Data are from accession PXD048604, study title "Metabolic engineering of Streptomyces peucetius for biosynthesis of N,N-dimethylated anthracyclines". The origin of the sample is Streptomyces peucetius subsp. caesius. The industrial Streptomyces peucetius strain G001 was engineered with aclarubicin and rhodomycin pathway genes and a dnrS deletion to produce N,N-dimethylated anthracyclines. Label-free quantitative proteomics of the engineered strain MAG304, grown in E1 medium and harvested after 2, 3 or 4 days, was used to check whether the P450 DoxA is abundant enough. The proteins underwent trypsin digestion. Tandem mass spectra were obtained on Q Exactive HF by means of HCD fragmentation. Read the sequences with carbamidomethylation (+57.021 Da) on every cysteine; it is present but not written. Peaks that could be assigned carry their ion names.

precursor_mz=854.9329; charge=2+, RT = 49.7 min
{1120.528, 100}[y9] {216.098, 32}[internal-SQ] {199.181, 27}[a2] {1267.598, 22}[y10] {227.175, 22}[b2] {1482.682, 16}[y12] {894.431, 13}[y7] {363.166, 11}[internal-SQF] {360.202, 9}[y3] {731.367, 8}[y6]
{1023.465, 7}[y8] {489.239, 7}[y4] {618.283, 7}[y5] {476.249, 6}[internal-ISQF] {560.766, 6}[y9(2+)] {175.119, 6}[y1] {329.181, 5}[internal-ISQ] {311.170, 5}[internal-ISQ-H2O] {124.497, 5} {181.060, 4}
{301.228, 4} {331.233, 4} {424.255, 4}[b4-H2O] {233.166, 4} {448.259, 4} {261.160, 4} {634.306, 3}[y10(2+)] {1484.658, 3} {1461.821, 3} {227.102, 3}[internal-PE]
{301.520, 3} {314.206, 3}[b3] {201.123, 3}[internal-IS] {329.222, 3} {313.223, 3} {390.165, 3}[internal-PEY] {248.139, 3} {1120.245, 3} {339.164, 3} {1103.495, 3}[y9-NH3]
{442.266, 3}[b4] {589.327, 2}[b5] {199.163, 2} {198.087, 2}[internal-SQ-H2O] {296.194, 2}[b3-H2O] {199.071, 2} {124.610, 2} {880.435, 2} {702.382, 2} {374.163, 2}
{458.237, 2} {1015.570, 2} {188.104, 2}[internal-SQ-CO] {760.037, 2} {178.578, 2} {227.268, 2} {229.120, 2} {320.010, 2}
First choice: IISQFPEYLEEGQR (prob. 0.99)
Molecular formula: C77H117N19O25; Theoretical neutral mass: 1707.8468 Da; Precursor error: +2.6 ppm; Cleavages seen: 11 of 13; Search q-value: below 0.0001; Measured neutral mass: 1707.851 Da; Order not shown by the fragments: G12-Q13